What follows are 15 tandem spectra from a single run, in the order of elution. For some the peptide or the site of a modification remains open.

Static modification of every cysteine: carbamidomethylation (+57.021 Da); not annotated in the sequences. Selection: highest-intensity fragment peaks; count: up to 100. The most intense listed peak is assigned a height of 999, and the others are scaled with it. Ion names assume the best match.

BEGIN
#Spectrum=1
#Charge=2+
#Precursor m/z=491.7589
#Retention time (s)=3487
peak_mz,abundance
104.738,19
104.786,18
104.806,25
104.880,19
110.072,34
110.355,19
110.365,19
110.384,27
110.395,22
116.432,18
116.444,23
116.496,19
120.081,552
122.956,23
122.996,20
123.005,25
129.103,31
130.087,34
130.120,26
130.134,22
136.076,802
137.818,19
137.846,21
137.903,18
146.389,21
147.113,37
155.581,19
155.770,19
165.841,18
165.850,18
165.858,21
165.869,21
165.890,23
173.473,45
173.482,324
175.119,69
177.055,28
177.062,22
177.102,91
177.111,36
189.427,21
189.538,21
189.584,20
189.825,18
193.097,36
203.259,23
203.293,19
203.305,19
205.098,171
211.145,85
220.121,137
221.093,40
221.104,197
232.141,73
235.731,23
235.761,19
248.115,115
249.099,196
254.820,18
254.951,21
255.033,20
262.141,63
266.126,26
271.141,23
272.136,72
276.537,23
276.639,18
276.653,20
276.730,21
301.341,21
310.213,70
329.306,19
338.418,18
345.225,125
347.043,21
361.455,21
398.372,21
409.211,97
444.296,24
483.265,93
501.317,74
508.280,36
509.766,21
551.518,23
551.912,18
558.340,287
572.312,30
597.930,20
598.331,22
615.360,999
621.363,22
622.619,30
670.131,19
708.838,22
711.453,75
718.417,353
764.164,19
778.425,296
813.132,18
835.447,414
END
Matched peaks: 175.12 -> y1 +R; 232.14 -> y2 +G; 345.23 -> y3 +I; 444.30 -> y4 +V; 501.32 -> y5 +G; 558.34 -> y6 +G; 615.36 -> y7 +G; 778.43 -> y8 +Y; 835.45 -> y9 +G; 205.10 -> b2 +FG; 598.33 -> y7-17; 177.10 -> a2; 193.10 -> int GY-28; 221.09 -> int GY; 271.14 -> int GGGV; 120.08 -> imm. F; 136.08 -> imm. Y
Peptide matches:
  FGYGGGVIGR	99%

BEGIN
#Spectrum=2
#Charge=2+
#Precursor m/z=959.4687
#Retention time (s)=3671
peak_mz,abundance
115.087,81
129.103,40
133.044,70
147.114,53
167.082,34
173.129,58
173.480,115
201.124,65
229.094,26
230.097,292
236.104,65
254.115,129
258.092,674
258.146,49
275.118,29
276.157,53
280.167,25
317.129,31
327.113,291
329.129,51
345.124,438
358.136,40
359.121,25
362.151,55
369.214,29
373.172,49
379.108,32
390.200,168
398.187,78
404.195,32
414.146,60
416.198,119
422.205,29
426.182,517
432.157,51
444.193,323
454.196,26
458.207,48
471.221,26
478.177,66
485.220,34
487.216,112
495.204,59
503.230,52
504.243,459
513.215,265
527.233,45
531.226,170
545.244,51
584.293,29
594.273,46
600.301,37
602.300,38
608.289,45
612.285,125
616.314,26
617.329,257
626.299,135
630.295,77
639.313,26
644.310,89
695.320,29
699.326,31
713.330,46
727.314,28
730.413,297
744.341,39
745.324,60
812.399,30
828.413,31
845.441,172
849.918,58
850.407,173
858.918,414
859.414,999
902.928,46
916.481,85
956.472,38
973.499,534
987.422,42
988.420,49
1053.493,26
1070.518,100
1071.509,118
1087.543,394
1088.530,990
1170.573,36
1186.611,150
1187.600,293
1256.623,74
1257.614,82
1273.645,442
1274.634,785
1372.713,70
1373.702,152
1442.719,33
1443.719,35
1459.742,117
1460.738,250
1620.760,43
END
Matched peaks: 147.11 -> y1 +K; 276.16 -> y2 +E; 390.20 -> y3 +N; 504.24 -> y4 +N; 617.33 -> y5 +L; 730.41 -> y6 +L; 845.44 -> y7 +D; 916.48 -> y8 +A; 973.50 -> y9 +G; 1088.53 -> y10 +N[Deamidated]; 1187.60 -> y11 +V; 1274.63 -> y12 +S; 1373.70 -> y13 +V; 1460.74 -> y14 +S; 1620.76 -> y15 +C; 859.41 -> y16(2+) +P; 902.93 -> y17(2+) +S; 201.12 -> b2 +LS; 458.21 -> b4 +PC; 545.24 -> b5 +S; 644.31 -> b6 +V; 129.10 -> y1-18; 258.15 -> y2-18; 373.17 -> y3-17; 487.22 -> y4-17; 600.30 -> y5-17; 828.41 -> y7-17; 956.47 -> y9-17; 1070.52 -> y10-18; 1071.51 -> y10-17; 1170.57 -> y11-17; 1256.62 -> y12-18; 1257.61 -> y12-17; 1442.72 -> y14-18; 1443.72 -> y14-17; 850.41 -> y16-18(2+); 280.17 -> b3-18; 527.23 -> b5-18; 626.30 -> b6-18; 713.33 -> b7-18; 812.40 -> b8-18; 173.13 -> a2; 616.31 -> a6; 229.09 -> int NN; 230.10 -> int PC-28; 258.09 -> int PC; 327.11 -> int SPC-18; 345.12 -> int SPC; 358.14 -> int NNE; 359.12 -> int N[Deamidated]GAD; 432.16 -> int SPCS; 444.19 -> int PCSV; 471.22 -> int LNNE; 531.23 -> int PCSVS; 630.30 -> int PCSVSV; 133.04 -> imm. C(cam)
Peptide matches:
  LSPCSVSVN[Deamidated]GADLLNNEK	99%

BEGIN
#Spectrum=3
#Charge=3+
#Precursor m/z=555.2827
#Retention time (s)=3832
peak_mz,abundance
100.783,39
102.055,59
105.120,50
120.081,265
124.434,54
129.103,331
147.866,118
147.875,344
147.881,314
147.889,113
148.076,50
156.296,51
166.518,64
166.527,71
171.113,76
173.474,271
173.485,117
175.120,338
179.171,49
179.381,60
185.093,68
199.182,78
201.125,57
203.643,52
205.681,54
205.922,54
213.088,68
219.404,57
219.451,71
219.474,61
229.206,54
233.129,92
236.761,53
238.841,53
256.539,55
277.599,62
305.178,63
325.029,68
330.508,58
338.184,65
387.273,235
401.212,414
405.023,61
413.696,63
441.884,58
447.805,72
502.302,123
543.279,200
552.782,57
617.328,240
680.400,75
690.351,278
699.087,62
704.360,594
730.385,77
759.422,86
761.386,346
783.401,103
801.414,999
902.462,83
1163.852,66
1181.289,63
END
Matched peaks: 175.12 -> y1 +R; 387.27 -> y3 +LV; 502.30 -> y4 +D; 617.33 -> y5 +D; 704.36 -> y6 +S; 801.41 -> y7 +P; 401.21 -> y7(2+); 902.46 -> y8 +T; 543.28 -> b5; 690.35 -> b6 +F; 761.39 -> b7 +A; 783.40 -> y7-18; 171.11 -> int VA; 185.09 -> int PS; 102.06 -> imm. E; 120.08 -> imm. F
Peptide matches:
  KVADEFATPSDDLVR via the M+1 peak	99%

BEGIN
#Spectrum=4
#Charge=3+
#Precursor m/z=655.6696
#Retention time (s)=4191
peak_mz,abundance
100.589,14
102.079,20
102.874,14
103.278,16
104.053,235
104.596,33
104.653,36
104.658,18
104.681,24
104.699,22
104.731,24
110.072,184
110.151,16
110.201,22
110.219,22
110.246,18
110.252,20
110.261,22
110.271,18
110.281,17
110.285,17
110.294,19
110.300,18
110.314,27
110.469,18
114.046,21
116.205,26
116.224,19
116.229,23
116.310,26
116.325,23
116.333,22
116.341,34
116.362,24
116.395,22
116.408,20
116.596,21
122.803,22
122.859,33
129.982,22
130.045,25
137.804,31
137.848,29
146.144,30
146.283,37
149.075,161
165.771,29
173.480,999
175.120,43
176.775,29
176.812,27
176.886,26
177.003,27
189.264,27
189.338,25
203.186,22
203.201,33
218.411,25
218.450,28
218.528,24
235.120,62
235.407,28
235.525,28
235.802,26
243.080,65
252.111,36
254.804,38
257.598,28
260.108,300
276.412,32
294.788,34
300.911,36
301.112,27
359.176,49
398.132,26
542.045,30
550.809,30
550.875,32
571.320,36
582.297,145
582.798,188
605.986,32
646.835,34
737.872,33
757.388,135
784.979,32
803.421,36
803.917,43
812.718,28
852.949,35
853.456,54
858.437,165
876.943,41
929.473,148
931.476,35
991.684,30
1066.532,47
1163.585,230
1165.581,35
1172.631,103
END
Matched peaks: 175.12 -> y1 +R; 757.39 -> y6; 858.44 -> y7 +T; 929.47 -> y8 +A; 1066.53 -> y9 +H; 1163.59 -> y10 +P; 582.30 -> y10(2+); 803.42 -> y14(2+); 852.95 -> y15(2+) +V; 260.11 -> b2 +MQ; 359.18 -> b3 +V; 737.87 -> y13-18(2+); 243.08 -> b2-17; 104.05 -> imm. M; 110.07 -> imm. H; 582.80 -> y10(2+) isotope; 803.92 -> y14(2+) isotope; 853.46 -> y15(2+) isotope
Peptide matches:
  MQVLESLPHATPEVQER via the M+1 peak	99%

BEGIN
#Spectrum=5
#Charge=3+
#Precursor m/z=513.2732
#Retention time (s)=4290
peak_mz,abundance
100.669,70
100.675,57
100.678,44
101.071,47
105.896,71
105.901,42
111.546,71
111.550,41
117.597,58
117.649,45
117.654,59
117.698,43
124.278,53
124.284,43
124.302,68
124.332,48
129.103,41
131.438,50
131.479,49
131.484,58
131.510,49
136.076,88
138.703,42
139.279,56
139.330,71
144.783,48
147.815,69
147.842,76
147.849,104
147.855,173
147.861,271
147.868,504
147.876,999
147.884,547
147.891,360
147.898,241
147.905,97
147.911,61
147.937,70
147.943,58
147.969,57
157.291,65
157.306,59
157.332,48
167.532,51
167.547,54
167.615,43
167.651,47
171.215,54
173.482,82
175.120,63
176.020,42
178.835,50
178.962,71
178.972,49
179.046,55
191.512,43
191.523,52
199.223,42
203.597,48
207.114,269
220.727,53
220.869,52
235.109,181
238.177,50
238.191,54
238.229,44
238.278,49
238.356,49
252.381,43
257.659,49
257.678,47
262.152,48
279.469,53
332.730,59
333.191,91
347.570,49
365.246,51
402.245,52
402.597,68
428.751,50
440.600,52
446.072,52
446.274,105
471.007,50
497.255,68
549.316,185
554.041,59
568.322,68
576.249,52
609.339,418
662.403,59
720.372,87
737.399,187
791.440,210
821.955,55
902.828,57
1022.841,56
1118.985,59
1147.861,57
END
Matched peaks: 175.12 -> y1 +R; 262.15 -> y2 +S; 333.19 -> y3 +A; 446.27 -> y4 +L; 609.34 -> y5 +Y; 737.40 -> y6 +Q; 720.37 -> y6-17; 101.07 -> imm. Q; 136.08 -> imm. Y
Peptide matches:
  EGQTLASIQYLASR via the M+1 peak	90%

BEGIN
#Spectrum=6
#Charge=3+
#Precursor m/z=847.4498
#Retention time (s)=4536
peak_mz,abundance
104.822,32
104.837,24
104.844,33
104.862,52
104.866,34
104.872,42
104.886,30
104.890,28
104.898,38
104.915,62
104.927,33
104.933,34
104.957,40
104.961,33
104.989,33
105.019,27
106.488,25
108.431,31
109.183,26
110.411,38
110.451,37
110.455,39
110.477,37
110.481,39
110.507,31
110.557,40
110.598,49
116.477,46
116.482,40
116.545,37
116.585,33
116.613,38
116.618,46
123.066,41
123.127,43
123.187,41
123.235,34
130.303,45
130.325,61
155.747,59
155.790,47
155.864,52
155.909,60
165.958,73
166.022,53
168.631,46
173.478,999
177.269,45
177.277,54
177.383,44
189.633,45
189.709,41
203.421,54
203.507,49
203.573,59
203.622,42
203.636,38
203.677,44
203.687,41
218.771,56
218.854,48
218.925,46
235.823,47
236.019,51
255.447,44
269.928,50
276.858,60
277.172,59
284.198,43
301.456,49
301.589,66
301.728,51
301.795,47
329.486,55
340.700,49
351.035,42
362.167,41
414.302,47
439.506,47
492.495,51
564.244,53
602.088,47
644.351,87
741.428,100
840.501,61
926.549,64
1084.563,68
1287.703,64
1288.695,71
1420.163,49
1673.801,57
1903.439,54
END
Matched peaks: 1287.70 -> y12; 644.35 -> y12(2+); 741.43 -> b7; 840.50 -> b8 +V; 1084.56 -> b10 +ED
Peptide matches:
  TRDVAVVVEDPAPQTTDTAVTVVR via the M+1 peak	40%

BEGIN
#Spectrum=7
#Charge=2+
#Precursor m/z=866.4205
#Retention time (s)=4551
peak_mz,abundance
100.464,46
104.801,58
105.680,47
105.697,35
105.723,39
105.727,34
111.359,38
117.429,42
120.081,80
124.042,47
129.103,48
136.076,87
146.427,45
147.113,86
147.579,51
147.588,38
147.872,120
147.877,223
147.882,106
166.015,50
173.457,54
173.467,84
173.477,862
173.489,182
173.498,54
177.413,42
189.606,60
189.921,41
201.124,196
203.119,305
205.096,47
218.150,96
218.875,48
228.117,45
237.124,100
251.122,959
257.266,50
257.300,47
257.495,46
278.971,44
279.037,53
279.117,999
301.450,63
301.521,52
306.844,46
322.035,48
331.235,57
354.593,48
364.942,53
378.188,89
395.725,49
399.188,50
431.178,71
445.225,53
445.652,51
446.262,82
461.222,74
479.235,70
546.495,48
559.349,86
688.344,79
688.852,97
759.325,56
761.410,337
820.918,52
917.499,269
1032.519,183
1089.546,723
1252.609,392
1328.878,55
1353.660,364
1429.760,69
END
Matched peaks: 147.11 -> y1 +K; 218.15 -> y2 +A; 331.24 -> y3 +I; 446.26 -> y4 +D; 559.35 -> y5 +I; 761.41 -> y7 +SD; 917.50 -> y9 +GV; 1032.52 -> y10 +D; 1089.55 -> y11 +G; 1252.61 -> y12 +Y; 1353.66 -> y13 +T; 279.12 -> b2 +FM; 378.19 -> b3 +V; 479.24 -> b4 +T; 129.10 -> y1-18; 201.12 -> y2-17; 461.22 -> b4-18; 251.12 -> a2; 431.18 -> int SDID; 120.08 -> imm. F; 136.08 -> imm. Y
Peptide matches:
  FMVTYGDGVSDIDIAK via the M+1 peak	99%

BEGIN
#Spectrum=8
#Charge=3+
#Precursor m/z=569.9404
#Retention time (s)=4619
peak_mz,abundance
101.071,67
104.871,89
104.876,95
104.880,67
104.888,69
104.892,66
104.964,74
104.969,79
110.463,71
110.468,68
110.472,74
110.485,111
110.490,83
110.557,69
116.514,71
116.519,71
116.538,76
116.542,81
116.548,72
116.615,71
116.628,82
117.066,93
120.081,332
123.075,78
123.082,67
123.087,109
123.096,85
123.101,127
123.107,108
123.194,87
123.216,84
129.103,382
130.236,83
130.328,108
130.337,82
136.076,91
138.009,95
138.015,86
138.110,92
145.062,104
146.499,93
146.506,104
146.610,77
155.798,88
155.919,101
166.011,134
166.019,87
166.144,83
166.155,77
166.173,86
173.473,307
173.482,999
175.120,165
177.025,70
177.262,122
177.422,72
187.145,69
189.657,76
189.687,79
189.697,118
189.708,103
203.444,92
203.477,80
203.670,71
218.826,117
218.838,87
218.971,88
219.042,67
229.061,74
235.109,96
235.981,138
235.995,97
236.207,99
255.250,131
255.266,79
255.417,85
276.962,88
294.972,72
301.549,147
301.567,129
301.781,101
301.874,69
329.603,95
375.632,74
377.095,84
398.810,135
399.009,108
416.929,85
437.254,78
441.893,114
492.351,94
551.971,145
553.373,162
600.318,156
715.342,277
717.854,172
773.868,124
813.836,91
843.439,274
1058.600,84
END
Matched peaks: 175.12 -> y1 +R; 437.25 -> y3 +YV; 600.32 -> y4 +Y; 715.34 -> y5 +D; 843.44 -> y6 +K; 717.85 -> y11(2+); 145.06 -> b2 +SG; 117.07 -> a2; 101.07 -> imm. Q; 120.08 -> imm. F; 136.08 -> imm. Y
Peptide matches:
  SGQDFDTLKDYYVR via the M+1 peak	95%

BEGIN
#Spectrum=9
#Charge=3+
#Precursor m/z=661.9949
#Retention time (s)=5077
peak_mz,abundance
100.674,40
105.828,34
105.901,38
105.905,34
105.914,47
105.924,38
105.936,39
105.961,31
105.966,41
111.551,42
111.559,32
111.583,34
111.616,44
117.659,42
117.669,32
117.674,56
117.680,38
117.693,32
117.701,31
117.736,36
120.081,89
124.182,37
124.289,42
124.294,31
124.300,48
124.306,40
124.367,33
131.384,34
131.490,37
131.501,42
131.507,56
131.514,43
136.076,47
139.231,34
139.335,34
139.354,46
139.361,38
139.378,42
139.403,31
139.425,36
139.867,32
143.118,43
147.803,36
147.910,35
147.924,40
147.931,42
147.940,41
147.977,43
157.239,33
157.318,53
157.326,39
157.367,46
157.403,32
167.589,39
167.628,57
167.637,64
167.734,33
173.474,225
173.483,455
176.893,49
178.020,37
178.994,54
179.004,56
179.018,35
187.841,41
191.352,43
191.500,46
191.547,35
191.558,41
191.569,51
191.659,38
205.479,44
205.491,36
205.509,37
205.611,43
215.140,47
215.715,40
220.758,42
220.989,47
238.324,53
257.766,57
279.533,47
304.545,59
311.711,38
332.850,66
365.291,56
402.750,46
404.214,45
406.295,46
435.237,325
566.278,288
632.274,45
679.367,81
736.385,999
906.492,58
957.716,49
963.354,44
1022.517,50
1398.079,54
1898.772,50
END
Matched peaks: 435.24 -> y3 +PYR; 566.28 -> y4 +M; 679.37 -> y5 +I; 736.39 -> y6 +G; 906.49 -> y8 +GI; 215.14 -> a2; 120.08 -> imm. F; 136.08 -> imm. Y
Peptide matches:
  LEQGGSTFAADGIGIMPYR via the M+1 peak	90%

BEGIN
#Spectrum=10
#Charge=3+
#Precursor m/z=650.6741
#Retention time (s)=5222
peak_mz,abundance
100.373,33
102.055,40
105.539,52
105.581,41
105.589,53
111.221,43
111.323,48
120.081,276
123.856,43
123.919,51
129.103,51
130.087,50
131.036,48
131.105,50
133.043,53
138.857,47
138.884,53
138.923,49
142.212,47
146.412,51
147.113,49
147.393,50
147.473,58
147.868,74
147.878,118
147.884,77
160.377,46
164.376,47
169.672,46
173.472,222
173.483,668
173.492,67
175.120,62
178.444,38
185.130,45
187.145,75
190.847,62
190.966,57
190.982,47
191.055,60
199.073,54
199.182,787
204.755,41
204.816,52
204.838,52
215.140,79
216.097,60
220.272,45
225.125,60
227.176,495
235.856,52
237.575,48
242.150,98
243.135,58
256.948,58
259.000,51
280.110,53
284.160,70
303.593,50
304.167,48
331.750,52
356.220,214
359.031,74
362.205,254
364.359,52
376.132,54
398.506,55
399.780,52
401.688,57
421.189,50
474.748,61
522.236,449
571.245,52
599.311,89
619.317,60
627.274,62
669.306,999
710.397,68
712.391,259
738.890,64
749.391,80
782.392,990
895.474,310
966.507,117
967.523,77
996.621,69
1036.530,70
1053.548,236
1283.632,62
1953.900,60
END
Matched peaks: 147.11 -> y1 +K; 362.21 -> y3 +NT; 522.24 -> y4 +C; 669.31 -> y5 +F; 782.39 -> y6 +I; 895.47 -> y7 +I; 966.51 -> y8 +A; 1053.55 -> y9 +S; 619.32 -> y11(2+) +PS; 227.18 -> b2 +LL; 356.22 -> b3 +E; 712.39 -> b6 +IEN; 129.10 -> y1-18; 130.09 -> y1-17; 1036.53 -> b10-18; 199.18 -> a2; 185.13 -> int AI; 215.14 -> int LE-28; 216.10 -> int NT; 225.13 -> int LE-18; 243.14 -> int LE; 376.13 -> int CNT; 421.19 -> int IFC; 102.06 -> imm. E; 120.08 -> imm. F; 133.04 -> imm. C(cam)
Peptide matches:
  LLEIENPSSAIIFCNTK via the M+1 peak	99%

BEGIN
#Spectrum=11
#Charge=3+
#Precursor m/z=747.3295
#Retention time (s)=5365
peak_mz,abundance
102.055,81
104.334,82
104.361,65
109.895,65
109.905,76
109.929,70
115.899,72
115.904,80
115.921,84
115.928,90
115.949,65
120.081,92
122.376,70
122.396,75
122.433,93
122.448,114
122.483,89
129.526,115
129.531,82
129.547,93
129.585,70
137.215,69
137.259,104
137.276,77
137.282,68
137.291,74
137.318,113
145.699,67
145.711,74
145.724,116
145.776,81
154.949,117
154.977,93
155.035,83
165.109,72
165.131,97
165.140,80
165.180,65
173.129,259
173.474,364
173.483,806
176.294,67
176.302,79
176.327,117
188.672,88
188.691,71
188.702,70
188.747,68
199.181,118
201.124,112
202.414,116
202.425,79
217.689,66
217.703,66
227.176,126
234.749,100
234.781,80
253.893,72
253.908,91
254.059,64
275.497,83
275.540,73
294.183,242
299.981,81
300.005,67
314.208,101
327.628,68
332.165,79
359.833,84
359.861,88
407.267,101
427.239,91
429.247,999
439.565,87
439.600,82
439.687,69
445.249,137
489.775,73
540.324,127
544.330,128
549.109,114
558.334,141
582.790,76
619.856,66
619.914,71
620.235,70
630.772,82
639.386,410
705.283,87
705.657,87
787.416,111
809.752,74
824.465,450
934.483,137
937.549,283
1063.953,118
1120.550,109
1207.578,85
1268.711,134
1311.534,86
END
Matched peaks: 294.18 -> y2 +FK; 407.27 -> y3 +L; 544.33 -> y4 +H; 787.42 -> y6 +NE; 934.48 -> y7 +F; 1120.55 -> y9 +GE; 1207.58 -> y10 +S; 1063.95 -> y20(2+); 201.12 -> b2 +IS; 173.13 -> a2; 102.06 -> imm. E; 120.08 -> imm. F
Peptide matches:
  ISGENSN[Deamidated]GSADSGEFNEHLFK	75%
  ISGEN[Deamidated]SNGSADSGEFNEHLFK	15%

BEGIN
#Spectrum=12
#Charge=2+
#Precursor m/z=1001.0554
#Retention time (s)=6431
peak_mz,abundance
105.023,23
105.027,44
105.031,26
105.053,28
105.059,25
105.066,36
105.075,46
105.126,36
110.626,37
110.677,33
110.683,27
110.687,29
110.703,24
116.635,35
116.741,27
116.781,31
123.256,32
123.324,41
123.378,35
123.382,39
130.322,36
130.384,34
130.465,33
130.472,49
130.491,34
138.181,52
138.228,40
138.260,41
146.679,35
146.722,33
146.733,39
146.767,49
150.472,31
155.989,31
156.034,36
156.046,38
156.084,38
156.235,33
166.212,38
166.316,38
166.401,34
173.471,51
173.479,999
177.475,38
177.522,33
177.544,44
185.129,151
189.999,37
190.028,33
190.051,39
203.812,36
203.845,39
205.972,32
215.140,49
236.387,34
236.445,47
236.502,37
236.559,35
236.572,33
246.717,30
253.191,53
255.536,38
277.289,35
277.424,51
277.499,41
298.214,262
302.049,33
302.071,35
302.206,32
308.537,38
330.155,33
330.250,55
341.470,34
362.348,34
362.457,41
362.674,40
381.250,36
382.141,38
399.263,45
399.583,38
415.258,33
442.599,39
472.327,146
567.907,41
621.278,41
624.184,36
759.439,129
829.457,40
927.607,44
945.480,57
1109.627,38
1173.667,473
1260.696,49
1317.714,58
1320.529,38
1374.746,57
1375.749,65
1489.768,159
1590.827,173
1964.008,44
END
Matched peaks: 472.33 -> y4; 759.44 -> y7 +ATD; 1173.67 -> y11; 1260.70 -> y12 +S; 1317.71 -> y13 +G; 1374.75 -> y14 +G; 1489.77 -> y15 +N[Deamidated]; 1590.83 -> y16 +T; 185.13 -> b2 +LA; 298.21 -> b3 +I; 399.26 -> int AILT; 1375.75 -> y14 isotope
Peptide matches:
  LAILTN[Deamidated]GGSPGFIATDALIR	90%

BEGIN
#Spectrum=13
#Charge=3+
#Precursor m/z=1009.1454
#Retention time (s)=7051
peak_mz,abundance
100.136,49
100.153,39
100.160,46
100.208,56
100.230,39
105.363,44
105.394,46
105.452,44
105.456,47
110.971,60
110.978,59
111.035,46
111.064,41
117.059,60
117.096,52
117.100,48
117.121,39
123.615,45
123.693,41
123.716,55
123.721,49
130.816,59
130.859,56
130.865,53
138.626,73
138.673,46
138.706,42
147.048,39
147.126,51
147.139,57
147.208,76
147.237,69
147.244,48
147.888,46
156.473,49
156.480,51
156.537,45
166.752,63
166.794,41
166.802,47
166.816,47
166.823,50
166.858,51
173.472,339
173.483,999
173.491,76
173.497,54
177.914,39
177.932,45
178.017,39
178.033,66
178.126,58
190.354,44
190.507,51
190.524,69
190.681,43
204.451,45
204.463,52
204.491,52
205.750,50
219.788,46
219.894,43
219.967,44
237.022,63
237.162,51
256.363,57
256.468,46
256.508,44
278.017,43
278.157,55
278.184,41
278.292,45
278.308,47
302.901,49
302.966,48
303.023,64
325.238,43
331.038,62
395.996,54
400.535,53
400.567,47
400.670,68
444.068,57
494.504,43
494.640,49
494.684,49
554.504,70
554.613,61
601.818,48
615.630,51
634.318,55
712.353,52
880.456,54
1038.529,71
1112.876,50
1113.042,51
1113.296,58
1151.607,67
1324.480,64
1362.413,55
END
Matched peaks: 634.32 -> y6; 880.46 -> y8 +FV; 1038.53 -> y10 +SA; 1151.61 -> y11 +L
Peptide matches:
  GGDALACISGDDNGTINELLSAFVQQSGSK via the M+1 peak	55%

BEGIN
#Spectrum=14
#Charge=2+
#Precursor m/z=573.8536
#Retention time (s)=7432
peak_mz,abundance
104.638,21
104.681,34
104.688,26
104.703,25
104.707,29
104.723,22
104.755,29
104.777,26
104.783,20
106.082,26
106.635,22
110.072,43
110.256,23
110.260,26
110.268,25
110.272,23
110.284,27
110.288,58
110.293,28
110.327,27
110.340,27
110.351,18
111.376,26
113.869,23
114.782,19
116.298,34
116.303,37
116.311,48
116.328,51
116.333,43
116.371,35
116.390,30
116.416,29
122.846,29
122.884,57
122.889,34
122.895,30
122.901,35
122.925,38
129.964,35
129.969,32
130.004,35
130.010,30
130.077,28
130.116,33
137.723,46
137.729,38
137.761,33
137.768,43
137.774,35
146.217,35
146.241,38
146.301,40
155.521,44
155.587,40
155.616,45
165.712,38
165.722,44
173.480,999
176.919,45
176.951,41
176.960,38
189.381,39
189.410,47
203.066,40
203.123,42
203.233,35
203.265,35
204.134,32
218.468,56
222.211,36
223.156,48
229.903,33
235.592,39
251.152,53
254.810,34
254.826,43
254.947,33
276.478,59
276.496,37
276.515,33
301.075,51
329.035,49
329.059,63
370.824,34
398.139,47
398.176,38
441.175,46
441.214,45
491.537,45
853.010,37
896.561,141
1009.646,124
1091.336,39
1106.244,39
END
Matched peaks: -
Peptide matches: unknown

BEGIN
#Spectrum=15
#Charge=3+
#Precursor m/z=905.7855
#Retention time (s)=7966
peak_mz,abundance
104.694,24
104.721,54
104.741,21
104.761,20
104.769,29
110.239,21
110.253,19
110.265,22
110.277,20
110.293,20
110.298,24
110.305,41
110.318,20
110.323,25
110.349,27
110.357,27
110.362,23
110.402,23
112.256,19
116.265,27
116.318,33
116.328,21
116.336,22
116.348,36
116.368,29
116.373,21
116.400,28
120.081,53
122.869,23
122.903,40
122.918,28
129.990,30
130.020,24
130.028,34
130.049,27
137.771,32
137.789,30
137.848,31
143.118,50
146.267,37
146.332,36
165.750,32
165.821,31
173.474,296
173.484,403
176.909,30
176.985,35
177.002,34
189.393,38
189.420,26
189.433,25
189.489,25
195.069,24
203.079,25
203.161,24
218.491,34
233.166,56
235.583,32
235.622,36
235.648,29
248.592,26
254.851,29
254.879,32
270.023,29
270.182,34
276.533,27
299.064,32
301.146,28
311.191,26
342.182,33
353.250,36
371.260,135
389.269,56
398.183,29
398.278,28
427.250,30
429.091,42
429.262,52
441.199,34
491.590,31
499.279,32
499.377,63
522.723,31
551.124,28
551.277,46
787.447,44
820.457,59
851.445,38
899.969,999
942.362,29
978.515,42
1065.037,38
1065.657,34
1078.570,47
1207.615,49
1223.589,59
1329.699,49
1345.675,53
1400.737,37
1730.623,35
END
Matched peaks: 787.45 -> y9; 1078.57 -> y12 +SGF; 1207.62 -> y13 +E; 851.45 -> y17(2+); 899.97 -> y18(2+) +P; 270.18 -> b3 +GLV; 143.12 -> a2; 342.18 -> int PPF; 120.08 -> imm. F
Peptide matches:
  GLVGCTGDGVPPFIHESGFAAITAAGGR via the M+1 peak	55%

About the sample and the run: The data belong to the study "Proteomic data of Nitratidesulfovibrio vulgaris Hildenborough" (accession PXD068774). Sample: Nitratidesulfovibrio vulgaris str. Hildenborough. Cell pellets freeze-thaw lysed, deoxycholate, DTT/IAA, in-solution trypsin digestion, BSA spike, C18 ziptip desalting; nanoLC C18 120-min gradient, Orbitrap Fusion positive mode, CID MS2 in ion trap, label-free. The sample: strain: Hildenborough DSM 644; material: whole cell pellet; treatment: no sulfamethoxazole; dose: 0 µM; medium: hydrogen, acetate, sulfate; time: day 31, late stationary phase; extract: tryptic digest of crude extract. Digestion: trypsin. Mass spectrometer: Orbitrap Fusion. Fragmentation method: HCD.